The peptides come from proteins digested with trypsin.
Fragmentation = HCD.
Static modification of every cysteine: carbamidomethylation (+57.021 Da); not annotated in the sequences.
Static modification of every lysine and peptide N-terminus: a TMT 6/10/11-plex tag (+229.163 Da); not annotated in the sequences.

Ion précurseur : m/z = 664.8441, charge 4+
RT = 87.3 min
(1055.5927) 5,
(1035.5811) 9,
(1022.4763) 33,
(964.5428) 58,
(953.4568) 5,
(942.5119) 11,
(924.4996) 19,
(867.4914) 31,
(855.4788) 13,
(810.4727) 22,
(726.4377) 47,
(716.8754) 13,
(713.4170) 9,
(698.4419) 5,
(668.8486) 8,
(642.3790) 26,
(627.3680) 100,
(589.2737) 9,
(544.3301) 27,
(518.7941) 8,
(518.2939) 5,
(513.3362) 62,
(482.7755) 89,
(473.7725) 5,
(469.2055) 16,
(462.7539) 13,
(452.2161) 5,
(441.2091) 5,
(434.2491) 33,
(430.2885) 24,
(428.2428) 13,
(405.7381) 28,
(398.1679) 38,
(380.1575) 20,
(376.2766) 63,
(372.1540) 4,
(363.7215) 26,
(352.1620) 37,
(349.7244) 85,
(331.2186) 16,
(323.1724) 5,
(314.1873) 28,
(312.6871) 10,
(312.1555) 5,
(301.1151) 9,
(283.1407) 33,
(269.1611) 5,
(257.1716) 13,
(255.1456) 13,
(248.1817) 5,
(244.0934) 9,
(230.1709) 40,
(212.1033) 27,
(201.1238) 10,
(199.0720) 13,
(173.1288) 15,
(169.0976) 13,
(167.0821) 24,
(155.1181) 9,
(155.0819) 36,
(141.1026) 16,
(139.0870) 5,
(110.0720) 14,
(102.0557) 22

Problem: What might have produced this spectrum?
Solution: TVNT(ph)VESLAPGGADAPGPAEHK
Confidence in the match: 0.99

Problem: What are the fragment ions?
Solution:
376.2766 → y1 +K
513.3362 → y2 +H
257.1716 → y2(2+)
642.3790 → y3 +E
713.4170 → y4 +A
810.4727 → y5 +P
405.7381 → y5(2+)
867.4914 → y6 +G
434.2491 → y6(2+)
964.5428 → y7 +P
482.7755 → y7(2+)
1035.5811 → y8 +A
518.2939 → y8(2+)
716.8754 → y13(2+)
331.2186 → b1 +T
430.2885 → b2 +V
544.3301 → b3 +N
953.4568 → b6 +T(ph)VE
312.6871 → y3-18(2+)
473.7725 → y7-18(2+)
627.3680 → b4-98
726.4377 → b5-98
855.4788 → b6-98
942.5119 → b7-98
1022.4763 → b7-18
1055.5927 → b8-98
141.1026 → int. AP-28
155.0819 → int. PG
169.0976 → int. AP
173.1288 → int. SL-28
201.1238 → int. SL
212.1033 → int. PGG
244.0934 → int. GAD
283.1407 → int. APGG
301.1151 → int. GGAD
323.1724 → int. APGP
398.1679 → int. PGGAD
452.2161 → int. PGPAE
469.2055 → int. PGGADA
589.2737 → int. PGPAEH
102.0557 → immonium E
110.0720 → immonium H
230.1709 → intact tag